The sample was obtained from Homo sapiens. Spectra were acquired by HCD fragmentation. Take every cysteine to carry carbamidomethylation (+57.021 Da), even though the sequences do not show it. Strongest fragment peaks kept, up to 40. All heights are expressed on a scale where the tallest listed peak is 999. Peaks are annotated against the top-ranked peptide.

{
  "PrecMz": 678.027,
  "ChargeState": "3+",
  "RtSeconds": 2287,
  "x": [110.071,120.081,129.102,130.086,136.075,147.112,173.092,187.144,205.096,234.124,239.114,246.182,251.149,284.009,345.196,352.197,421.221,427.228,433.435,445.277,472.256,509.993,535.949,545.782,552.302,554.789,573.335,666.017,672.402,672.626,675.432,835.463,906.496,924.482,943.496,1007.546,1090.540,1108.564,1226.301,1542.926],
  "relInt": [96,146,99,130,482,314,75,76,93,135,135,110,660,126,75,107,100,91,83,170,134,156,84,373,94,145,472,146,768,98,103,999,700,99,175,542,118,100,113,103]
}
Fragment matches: 147.112 (y1) | 246.182 (y2) | 445.277 (y4) | 573.335 (y5) | 672.402 (y6) | 835.463 (y7) | 906.496 (y8) | 1007.546 (y9) | 251.149 (b2) | 352.197 (b3) | 924.482 (b9) | 943.496 (b18^2+) | 129.102 (y1-18) | 130.086 (y1-17) | 1108.564 (b11-18) | 554.789 (b11-18^2+) | 173.092 (int TA) | 239.114 (int HT) | 427.228 (int VQQA) | 110.071 (imm H) | 136.075 (imm Y)
Possible sequences: {"LHTVTLSDGTTAYVQQAVK": 0.99}
Explained intensity: 73%
Backbone bonds with an ion: 11 of 18
From protein: Zinc finger protein 76 (ZNF76, P36508)
Protein's organism: Homo sapiens
Neutral mass: 2031.059 Da
Order not shown by the fragments: L1-H2, V4-G9, Q16-A17